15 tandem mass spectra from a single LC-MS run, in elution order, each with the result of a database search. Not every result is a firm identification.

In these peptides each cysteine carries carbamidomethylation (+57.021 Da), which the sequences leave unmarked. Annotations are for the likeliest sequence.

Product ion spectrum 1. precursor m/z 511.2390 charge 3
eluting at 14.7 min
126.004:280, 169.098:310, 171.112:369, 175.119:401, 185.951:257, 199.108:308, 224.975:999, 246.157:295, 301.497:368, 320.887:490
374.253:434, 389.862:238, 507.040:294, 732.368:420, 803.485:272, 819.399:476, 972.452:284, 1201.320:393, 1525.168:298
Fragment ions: y1 +R at 175.119, y2 +A at 246.157, y3 +K at 374.253, y6 +NED at 732.368, y7 +S at 819.399, b2 +TP at 199.108, a2 at 171.112
Likeliest peptide: TPAEGEQSNEDKAR
Chance of being right: 0.90

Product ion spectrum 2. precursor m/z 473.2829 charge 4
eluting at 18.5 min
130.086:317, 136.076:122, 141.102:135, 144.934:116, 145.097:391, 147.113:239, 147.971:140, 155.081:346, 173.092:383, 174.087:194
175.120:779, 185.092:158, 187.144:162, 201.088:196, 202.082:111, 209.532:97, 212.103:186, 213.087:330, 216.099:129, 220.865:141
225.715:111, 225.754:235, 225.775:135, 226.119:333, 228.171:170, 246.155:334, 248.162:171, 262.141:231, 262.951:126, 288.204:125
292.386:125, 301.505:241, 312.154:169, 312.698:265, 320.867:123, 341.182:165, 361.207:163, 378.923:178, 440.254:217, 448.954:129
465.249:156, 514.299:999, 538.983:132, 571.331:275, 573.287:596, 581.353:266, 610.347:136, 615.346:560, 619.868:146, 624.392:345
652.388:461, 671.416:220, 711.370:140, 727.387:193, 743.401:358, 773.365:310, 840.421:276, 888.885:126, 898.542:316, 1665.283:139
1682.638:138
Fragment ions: y1 +K at 147.113, y2 +T at 248.162, y6 at 671.416, y8 +NL at 898.542, y10^2+ +DK at 571.331, y11^2+ +P at 619.868, b6 at 581.353, b7 +A at 652.388, b12^2+ at 610.347, y1-NH3 at 130.086, a7 at 624.392
Likeliest peptide: AKRPAGAPDKNLARPVTK
Chance of being right: 0.90

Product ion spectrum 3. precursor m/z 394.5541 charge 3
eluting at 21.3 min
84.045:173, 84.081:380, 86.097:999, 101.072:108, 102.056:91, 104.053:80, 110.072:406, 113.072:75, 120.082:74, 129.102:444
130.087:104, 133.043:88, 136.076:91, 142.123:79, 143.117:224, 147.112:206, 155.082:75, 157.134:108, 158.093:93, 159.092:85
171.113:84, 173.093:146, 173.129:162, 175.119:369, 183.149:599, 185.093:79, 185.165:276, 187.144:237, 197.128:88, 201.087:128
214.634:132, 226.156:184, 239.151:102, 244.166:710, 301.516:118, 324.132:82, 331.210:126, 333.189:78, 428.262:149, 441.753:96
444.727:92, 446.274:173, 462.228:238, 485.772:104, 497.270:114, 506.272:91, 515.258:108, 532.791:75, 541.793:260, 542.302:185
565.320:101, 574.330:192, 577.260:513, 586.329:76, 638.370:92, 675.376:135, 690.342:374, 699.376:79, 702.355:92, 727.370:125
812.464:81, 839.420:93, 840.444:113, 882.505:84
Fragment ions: y1 +K at 147.112, y2 +P at 244.166, y5 +TRH at 638.370, y7 +ML at 882.505, y7^2+ at 441.753, y8^2+ +E at 506.272, y9^2+ +A at 541.793, b2 +VA at 171.113, y1-H2O at 129.102, y1-NH3 at 130.087, y2-H2O at 226.156, y8-H2O^2+ at 497.270, y9-H2O^2+ at 532.791, a2 at 143.117, E-H2O immonium at 84.045, K-NH3 immonium at 84.081, L/I immonium at 86.097, E immonium at 102.056, M immonium at 104.053, H immonium at 110.072
Likeliest peptide: VAEMLTRHPK
Chance of being right: 0.98

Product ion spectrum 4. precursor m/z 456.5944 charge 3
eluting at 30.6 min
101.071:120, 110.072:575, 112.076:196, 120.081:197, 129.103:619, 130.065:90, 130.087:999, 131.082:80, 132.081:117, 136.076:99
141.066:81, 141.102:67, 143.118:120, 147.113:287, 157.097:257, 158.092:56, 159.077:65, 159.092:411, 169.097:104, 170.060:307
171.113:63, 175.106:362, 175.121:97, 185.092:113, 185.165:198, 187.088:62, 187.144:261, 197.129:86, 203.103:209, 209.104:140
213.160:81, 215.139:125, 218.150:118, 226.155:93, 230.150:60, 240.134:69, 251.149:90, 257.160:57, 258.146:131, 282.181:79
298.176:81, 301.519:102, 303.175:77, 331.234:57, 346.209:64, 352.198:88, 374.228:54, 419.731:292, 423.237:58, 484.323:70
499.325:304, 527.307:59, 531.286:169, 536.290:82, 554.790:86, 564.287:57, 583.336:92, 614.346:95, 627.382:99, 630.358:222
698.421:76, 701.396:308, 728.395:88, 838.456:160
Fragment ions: y1 +K at 147.113, y3 +AQ at 346.209, y5 +AN at 531.286, y6 +V at 630.358, y7 +A at 701.396, y8 +H at 838.456, y8^2+ at 419.731, y11^2+ +LTL at 583.336, b2 +TT at 203.103, y1-H2O at 129.103, y1-NH3 at 130.087, y2-H2O at 257.160, y2-NH3 at 258.146, b2-H2O at 185.092, b3-H2O at 298.176, a2 at 175.106, int(TLH) at 352.198, int(TLHA) at 423.237, Q immonium at 101.071, H immonium at 110.072
Likeliest peptide: TTLTLHAVANAQK
Chance of being right: 0.99

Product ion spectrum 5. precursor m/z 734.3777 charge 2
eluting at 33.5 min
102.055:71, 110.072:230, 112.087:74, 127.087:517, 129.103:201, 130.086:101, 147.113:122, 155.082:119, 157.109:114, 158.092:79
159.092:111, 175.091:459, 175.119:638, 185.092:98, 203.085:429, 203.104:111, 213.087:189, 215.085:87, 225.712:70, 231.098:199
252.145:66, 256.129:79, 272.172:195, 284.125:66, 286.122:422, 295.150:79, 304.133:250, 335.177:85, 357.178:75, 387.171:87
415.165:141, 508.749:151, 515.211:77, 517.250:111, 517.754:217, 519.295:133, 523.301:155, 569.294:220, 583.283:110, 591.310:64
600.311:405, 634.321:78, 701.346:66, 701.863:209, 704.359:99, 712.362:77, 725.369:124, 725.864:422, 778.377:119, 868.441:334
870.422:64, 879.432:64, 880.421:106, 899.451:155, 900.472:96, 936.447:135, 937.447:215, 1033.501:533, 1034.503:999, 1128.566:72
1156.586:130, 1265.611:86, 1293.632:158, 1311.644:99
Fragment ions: y1 +R at 175.119, y4 +WAH at 569.294, y7 +AVE at 868.441, y12 at 1311.644, b6 at 600.311, b9 +AVE at 899.451, b12 +WAH at 1293.632, y1-H2O at 157.109, y1-NH3 at 158.092, y2-NH3 at 295.150, b6-NH3 at 583.283, p-H2O^2+ at 725.369, p-NH3^2+ at 725.864, int(GIDA) at 357.178, E immonium at 102.055, H immonium at 110.072, R-NH3 immonium at 112.087, W immonium at 159.092
Likeliest peptide: RGTGIDAVEWAHR
Chance of being right: 0.90

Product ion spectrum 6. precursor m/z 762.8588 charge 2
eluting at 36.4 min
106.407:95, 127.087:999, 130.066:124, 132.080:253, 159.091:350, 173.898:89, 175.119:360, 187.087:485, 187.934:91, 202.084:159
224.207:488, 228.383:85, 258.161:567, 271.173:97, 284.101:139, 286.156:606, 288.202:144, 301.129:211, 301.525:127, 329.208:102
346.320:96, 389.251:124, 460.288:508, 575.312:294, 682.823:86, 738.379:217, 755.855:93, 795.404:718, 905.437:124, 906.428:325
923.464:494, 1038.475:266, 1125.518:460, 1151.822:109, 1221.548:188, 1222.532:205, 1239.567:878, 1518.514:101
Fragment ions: y1 +R at 175.119, y2 +L at 288.202, y3 +T at 389.251, y4 +A at 460.288, y5 +D at 575.312, y6 +Y at 738.379, y7 +G at 795.404, y8 +Q at 923.464, y9 +D at 1038.475, y10 +S at 1125.518, y11 +N at 1239.567, b2 +VW at 286.156, y2-NH3 at 271.173, y8-H2O at 905.437, y8-NH3 at 906.428, y11-H2O at 1221.548, y11-NH3 at 1222.532, a2 at 258.161, int(NS) at 202.084, int(WN) at 301.129, W immonium at 159.091
Likeliest peptide: VWNSDQGYDATLR
Chance of being right: 0.99

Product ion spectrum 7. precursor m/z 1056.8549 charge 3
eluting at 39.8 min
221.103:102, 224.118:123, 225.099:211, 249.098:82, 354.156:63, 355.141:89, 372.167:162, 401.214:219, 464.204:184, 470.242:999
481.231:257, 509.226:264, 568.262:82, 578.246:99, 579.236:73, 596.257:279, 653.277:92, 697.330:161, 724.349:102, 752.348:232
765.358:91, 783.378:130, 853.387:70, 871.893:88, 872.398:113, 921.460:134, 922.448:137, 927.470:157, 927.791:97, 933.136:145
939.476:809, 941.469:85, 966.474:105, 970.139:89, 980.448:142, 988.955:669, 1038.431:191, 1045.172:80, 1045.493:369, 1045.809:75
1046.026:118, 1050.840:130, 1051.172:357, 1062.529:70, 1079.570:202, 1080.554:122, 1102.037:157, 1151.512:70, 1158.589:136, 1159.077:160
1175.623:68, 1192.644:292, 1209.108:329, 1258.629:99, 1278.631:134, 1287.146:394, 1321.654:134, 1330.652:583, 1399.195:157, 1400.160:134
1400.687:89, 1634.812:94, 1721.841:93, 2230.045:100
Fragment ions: y3 +PER at 401.214, y8 at 939.476, y8^2+ at 470.242, y13^2+ at 697.330, y16^2+ +GYE at 871.893, y18^2+ +PH at 988.955, y19^2+ +L at 1045.493, y20^2+ +L at 1102.037, y21^2+ +L at 1158.589, y22^2+ +T at 1209.108, y23^2+ +V at 1258.629, y24^2+ +G at 1287.146, y25^2+ +S at 1330.652, y26^2+ +H at 1399.195, y26^3+ at 933.136, b3 +WGQ at 372.167, b4 +H at 509.226, b5 +S at 596.257, b6 +G at 653.277, b7 +V at 752.348, b8 +T at 853.387, b9 +L at 966.474, b10 +L at 1079.570, b11 +L at 1192.644, b21 at 2230.045, y8-H2O at 921.460, y8-NH3 at 922.448, y18-NH3^2+ at 980.448, y24-NH3^2+ at 1278.631, y25-H2O^2+ at 1321.654, b3-H2O at 354.156, b3-NH3 at 355.141, b5-H2O at 578.246, b5-NH3 at 579.236, b10-NH3 at 1062.529, b11-NH3 at 1175.623, a4 at 481.231, a5 at 568.262, a7 at 724.349, p-H2O^3+ at 1050.840, p-NH3^3+ at 1051.172, int(HS) at 225.099, y16^2+ 13C at 872.398
Likeliest peptide: WGQHSGVTLLLPHGYEGQGPDHSSARPER
Chance of being right: 0.90

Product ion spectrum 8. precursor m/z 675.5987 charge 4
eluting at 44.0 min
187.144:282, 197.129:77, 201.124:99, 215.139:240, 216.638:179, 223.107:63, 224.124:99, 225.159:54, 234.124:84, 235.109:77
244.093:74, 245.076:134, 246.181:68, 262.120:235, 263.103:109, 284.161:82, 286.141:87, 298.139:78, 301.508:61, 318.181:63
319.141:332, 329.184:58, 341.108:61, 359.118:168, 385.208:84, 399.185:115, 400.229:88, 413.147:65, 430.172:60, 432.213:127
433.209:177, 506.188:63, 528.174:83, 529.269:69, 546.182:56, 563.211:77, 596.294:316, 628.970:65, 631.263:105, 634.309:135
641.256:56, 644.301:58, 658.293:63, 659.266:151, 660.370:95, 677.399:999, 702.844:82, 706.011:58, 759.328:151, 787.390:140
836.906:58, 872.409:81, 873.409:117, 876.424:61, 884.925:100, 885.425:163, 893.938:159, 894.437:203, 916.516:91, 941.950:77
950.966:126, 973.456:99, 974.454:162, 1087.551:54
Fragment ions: y3^2+ +TRR at 216.638, y12^2+ at 702.844, y16^2+ at 893.938, y16^3+ at 596.294, y17^2+ +N at 950.966, y17^3+ at 634.309, b4 at 385.208, y15-NH3^2+ at 836.906, y16-H2O^2+ at 884.925, y16-NH3^2+ at 885.425, y17-H2O^2+ at 941.950, y16^2+ 13C at 894.437
Likeliest peptide: LGVDSLTINPGLDESRPTESADTRR
Chance of being right: 0.60
Alternatives: another sequence or form (0.40)

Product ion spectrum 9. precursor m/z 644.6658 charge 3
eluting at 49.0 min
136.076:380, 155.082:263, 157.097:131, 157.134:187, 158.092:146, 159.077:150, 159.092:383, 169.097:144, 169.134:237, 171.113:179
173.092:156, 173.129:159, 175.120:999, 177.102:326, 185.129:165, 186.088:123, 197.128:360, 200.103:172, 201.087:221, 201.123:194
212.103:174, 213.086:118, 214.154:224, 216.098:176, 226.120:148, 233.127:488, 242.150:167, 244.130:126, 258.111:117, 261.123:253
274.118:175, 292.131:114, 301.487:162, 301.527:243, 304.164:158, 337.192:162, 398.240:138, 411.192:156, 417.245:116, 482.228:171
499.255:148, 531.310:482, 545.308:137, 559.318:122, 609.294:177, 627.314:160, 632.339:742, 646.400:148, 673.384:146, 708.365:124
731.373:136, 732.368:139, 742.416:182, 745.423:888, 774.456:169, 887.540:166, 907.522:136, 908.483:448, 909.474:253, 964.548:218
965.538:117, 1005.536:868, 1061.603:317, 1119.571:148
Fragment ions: y1 +R at 175.120, y2 +E at 304.164, y3 +I at 417.245, y4 +Q at 545.308, y5 +S at 632.339, y6 +L at 745.423, y7 +Y at 908.483, y8 +P at 1005.536, y9 +N at 1119.571, b2 +QL at 242.150, b5 +ADA at 499.255, b7 +AG at 627.314, y1-NH3 at 158.092, b4-NH3 at 411.192, b5-NH3 at 482.228, b7-H2O at 609.294, b8-H2O at 708.365, a2 at 214.154, int(GV) at 157.097, int(LA-CO) at 157.134, int(LS-CO) at 173.129, int(LA) at 185.129, int(AAG) at 200.103, int(LS) at 201.123, int(NP) at 212.103, int(SQ) at 216.098, int(GVS-H2O) at 226.120, int(PY-CO) at 233.127, int(GVS) at 244.130, int(ADA) at 258.111, int(PY) at 261.123, Y immonium at 136.076
Likeliest peptide: QLADAAGVSNPYLSQIER
Chance of being right: 0.99

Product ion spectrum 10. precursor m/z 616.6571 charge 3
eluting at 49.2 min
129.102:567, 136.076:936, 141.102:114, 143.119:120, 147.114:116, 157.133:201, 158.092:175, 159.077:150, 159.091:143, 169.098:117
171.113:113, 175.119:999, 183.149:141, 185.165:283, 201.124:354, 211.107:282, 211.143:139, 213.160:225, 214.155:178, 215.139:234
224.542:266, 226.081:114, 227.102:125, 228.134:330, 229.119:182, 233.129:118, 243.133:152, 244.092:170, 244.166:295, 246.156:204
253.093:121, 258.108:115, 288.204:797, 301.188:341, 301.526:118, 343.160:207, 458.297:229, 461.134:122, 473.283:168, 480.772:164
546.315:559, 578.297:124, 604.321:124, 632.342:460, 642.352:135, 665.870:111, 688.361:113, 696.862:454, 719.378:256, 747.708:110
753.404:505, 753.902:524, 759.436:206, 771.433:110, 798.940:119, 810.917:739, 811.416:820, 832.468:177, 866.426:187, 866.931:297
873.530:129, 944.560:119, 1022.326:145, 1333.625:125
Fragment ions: y1 +R at 175.119, y2 +L at 288.204, y8^2+ at 546.315, y10^2+ +GD at 632.342, y11^2+ +E at 696.862, y12^2+ +L at 753.404, y13^2+ +D at 810.917, b2 +VQ at 228.134, b3 +D at 343.160, y1-NH3 at 158.092, y6-NH3 at 832.468, y7-NH3^2+ at 473.283, y14-NH3^2+ at 866.426, b2-NH3 at 211.107, int(DL-CO) at 201.124, int(LE-CO) at 215.139, int(DL) at 229.119, int(LE) at 243.133, int(QD) at 244.092, Y immonium at 136.076, y12^2+ 13C at 753.902, y13^2+ 13C at 811.416, y14-NH3^2+ 13C at 866.931
Likeliest peptide: VQDLEGDELLYRELR
Chance of being right: 0.99

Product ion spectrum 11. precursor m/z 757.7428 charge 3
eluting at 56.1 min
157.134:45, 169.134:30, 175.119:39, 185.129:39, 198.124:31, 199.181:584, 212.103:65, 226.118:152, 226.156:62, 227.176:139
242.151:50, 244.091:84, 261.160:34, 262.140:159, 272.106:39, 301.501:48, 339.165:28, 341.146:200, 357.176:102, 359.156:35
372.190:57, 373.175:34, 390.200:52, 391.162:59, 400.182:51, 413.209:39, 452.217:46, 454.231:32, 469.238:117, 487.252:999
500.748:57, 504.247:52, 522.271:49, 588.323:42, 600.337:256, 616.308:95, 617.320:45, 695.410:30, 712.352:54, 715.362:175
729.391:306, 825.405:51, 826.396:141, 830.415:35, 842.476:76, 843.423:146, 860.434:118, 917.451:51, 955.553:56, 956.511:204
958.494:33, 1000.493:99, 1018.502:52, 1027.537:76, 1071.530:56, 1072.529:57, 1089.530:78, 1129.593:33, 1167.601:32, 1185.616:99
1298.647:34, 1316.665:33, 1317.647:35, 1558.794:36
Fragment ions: y2 +DK at 262.140, y3 +Q at 390.200, y4 +P at 487.252, y5 +L at 600.337, y6 +D at 715.362, y7 +Q at 843.423, y8 +L at 956.511, y9 +A at 1027.537, y11 +GT at 1185.616, y12 +M at 1316.665, b2 +LI at 227.176, b6 at 695.410, b7 +F at 842.476, b8 +L at 955.553, y3-H2O at 372.190, y3-NH3 at 373.175, y4-H2O at 469.238, y7-H2O at 825.405, y7-NH3 at 826.396, y7-H2O^2+ at 413.209, y11-H2O at 1167.601, y12-H2O at 1298.647, y14-H2O at 1558.794, a2 at 199.181, int(AL-CO) at 157.134, int(AL) at 185.129, int(PQ-CO) at 198.124, int(PQ) at 226.118, int(PK) at 226.156, int(LQ) at 242.151, int(NE) at 244.091, int(FL) at 261.160, int(PQD) at 341.146, int(LQD) at 357.176, int(NEF) at 391.162, int(QDLP) at 454.231, int(NEFL) at 504.247, int(PKNEF) at 616.308, int(PKNEFL) at 729.391
Likeliest peptide: LIPKNEFLMGTALQDLPQDK
Chance of being right: 0.99

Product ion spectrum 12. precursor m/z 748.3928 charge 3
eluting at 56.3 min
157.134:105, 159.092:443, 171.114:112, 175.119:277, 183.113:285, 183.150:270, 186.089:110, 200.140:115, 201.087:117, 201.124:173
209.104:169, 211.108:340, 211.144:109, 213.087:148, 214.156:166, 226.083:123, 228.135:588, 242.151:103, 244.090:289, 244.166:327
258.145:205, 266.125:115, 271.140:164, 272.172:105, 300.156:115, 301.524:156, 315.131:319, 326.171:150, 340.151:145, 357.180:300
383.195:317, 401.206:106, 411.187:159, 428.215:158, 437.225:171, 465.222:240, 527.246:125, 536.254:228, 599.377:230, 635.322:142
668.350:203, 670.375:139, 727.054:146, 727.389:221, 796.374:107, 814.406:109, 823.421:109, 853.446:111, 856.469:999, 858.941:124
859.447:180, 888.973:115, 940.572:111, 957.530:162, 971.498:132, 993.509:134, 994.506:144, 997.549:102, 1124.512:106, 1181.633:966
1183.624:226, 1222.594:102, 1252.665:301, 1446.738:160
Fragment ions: y4 at 401.206, y6 +RI at 670.375, y7 +W at 856.469, y8 +D at 971.498, y10 +PI at 1181.633, y11 +A at 1252.665, y13 +GH at 1446.738, y15^2+ +AQ at 823.421, y16^2+ +A at 858.941, b2 +IN at 228.135, b3 +E at 357.180, b4 +A at 428.215, y2-H2O at 171.114, y4-H2O at 383.195, y15-H2O^2+ at 814.406, b2-NH3 at 211.108, b3-NH3 at 340.151, b4-NH3 at 411.187, a2 at 200.140, int(PI-CO) at 183.150, int(QG) at 186.089, int(EA) at 201.087, int(HA) at 209.104, int(PI) at 211.144, int(PD) at 213.087, int(AVA) at 242.151, int(GHA) at 266.125, int(AAQ) at 271.140, int(EAV) at 300.156, int(NEA) at 315.131, int(PID) at 326.171, int(PIDWR) at 668.350, W immonium at 159.092, y16^2+ 13C at 859.447
Likeliest peptide: INEAVAAQGHAPIDWRIPDIG
Chance of being right: 0.99

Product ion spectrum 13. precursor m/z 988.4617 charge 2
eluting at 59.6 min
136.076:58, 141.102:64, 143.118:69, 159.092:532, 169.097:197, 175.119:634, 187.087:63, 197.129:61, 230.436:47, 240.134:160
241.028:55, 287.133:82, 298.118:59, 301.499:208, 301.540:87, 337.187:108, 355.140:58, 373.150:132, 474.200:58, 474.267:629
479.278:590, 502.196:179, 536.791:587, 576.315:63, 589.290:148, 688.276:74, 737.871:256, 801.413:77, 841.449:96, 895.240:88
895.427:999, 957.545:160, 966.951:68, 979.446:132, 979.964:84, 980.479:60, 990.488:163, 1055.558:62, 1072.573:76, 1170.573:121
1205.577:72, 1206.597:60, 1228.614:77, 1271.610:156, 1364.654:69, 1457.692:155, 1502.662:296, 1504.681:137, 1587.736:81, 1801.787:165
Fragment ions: y1 +R at 175.119, y4 +AVE at 474.267, y5 +D at 589.290, y8 +VLR at 957.545, y8^2+ at 479.278, y9 +D at 1072.573, y9^2+ at 536.791, y12^2+ +WTD at 737.871, y14^2+ +WE at 895.427, b3 +ADW at 373.150, b4 +E at 502.196, b5 +W at 688.276, b12 at 1502.662, b15 +AVE at 1801.787, y2-NH3 at 287.133, y7-NH3 at 841.449, y9-NH3 at 1055.558, y10-NH3 at 1170.573, y11-NH3 at 1271.610, y12-NH3 at 1457.692, b3-H2O at 355.140, a4 at 474.200, p-H2O^2+ at 979.446, p-NH3^2+ at 979.964, W immonium at 159.092
Likeliest peptide: ADWEWTDDVLRDAVER
Chance of being right: 0.99

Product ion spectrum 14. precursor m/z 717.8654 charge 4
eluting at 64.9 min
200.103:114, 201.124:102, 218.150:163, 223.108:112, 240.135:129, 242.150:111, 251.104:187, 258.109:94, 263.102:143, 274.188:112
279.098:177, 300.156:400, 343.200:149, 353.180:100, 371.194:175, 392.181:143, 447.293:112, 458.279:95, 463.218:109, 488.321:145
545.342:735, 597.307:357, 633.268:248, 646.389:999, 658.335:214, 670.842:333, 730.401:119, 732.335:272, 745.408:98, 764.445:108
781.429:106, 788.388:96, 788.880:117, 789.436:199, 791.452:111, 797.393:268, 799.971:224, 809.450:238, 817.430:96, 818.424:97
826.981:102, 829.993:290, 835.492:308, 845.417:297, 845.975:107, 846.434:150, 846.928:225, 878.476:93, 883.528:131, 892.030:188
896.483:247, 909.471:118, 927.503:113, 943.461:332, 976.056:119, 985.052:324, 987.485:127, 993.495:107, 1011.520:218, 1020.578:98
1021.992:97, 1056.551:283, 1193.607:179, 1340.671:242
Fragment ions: y4 at 488.321, y5 +G at 545.342, y6 +T at 646.389, y7 +Y at 809.450, y8 +S at 896.483, y9 +D at 1011.520, b6 at 658.335, b9 +IGD at 943.461, b10 +L at 1056.551, b11 +H at 1193.607, b11^2+ at 597.307, b12 +F at 1340.671, b12^2+ at 670.842, y7-H2O at 791.452, y8-H2O at 878.476, y9-H2O at 993.495, b15-H2O^2+ at 797.393, b16-H2O^2+ at 846.928, b19-NH3^2+ at 1021.992, int(SL) at 201.124, int(SY-CO) at 223.108, int(SY) at 251.104, int(FD) at 263.102, int(GEI) at 300.156, int(PSSV) at 371.194
Likeliest peptide: RAFPGEIGDLHFPSSVFDSYTGSLLR
Chance of being right: 0.90

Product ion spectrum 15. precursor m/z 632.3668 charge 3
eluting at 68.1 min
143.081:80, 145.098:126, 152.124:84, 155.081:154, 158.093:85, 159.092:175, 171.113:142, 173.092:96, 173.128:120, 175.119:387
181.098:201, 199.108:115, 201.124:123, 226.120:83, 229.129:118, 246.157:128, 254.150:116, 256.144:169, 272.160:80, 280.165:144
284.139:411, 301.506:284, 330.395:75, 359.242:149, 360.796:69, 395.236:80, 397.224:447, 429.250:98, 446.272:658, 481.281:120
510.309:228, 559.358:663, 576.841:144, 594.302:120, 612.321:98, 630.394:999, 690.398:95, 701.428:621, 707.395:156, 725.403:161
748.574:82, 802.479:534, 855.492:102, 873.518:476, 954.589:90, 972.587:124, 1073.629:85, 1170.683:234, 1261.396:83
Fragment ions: y1 +R at 175.119, y2 +A at 246.157, y3 +L at 359.242, y4 +S at 446.272, y5 +L at 559.358, y6 +A at 630.394, y7 +A at 701.428, y8 +T at 802.479, y9 +A at 873.518, y10 +V at 972.587, y11 +T at 1073.629, y12 +P at 1170.683, b6 at 612.321, b7 +L at 725.403, y1-NH3 at 158.093, y2-NH3 at 229.129, y4-NH3 at 429.250, y9-H2O at 855.492, y10-H2O at 954.589, y12-H2O^2+ at 576.841, b6-H2O at 594.302, b7-H2O at 707.395, int(AA) at 143.081, int(AT-CO) at 145.098, int(AT-H2O) at 155.081, int(VA) at 171.113, int(AT) at 173.092, int(TV-CO) at 173.128, int(PT-H2O) at 181.098, int(PT) at 199.108, int(TV) at 201.124, int(TVA-H2O) at 254.150, int(PW-CO) at 256.144, int(TVA) at 272.160, int(PW) at 284.139, int(PWL) at 397.224, int(PWLL) at 510.309, W immonium at 159.092
Likeliest peptide: GASPWLLPTVATAALSLAR
Chance of being right: 0.99

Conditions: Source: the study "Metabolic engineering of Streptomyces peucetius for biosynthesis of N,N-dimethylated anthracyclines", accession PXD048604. The biological material was derived from Streptomyces peucetius subsp. caesius. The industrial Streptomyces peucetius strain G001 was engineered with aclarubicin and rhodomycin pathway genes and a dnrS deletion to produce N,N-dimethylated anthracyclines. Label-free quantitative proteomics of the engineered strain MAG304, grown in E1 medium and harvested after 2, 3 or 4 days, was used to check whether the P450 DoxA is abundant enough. Proteins were subjected to digestion with trypsin. Instrument: Q Exactive HF; fragmentation: HCD.